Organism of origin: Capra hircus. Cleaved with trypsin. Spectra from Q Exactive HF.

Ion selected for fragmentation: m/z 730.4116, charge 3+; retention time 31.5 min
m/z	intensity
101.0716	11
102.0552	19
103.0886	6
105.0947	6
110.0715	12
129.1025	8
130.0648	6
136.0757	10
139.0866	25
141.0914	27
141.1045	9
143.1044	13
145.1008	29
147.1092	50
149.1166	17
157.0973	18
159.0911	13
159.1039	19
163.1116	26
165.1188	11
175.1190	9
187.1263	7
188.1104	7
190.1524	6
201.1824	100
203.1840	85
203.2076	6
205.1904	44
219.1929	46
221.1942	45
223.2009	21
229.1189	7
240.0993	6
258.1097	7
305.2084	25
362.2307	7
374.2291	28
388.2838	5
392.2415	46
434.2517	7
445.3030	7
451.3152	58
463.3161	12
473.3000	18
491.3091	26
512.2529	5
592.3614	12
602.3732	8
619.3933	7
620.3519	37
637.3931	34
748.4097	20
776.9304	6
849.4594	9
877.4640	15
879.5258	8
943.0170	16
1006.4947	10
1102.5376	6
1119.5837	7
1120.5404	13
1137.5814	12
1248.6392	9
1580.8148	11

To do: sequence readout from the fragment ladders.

Charge 3+ and m/z 730.4116 put the neutral mass of the precursor at 2188.213 Da.

b ladder (N-terminus first), start = proton (1.007):
b1 392.2415: +391.2342 = S with the terminal +304.21
b2 491.3091: +99.0676 = V
b3 620.3519: +129.0428 = E
b4 748.4097: +128.0578 = Q
b6 1006.4947: +258.0850 = a mass that would fit E + E
b7 1120.5404: +114.0457 = N
Subtracting water and the last b ion from MH+: 1050.67 = a stretch of undetermined residues

From these steps alone: (+304.21)-SVEQ[258.0850]N[1050.67].

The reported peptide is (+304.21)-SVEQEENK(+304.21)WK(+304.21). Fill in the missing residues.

258.0850 Da is EE, whose residues add up to 258.085.
1050.67 Da is K(+304.21)WK(+304.21), whose residues add up to 1050.680.
The peptide's calculated mass is 2188.226 Da.

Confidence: 99%
Peak labels: 451.3152: y1 | 637.3931: y2 | 392.2415: b1 | 491.3091: b2 | 620.3519: b3 | 748.4097: b4 | 1006.4947: b6 | 1120.5404: b7 | 473.3000: b2-H2O | 1102.5376: b7-H2O | 463.3161: a2 | 592.3614: a3 | 101.0716: Imm-Q | 102.0552: Imm-E | 159.0911: Imm-W | 305.2084: tag ion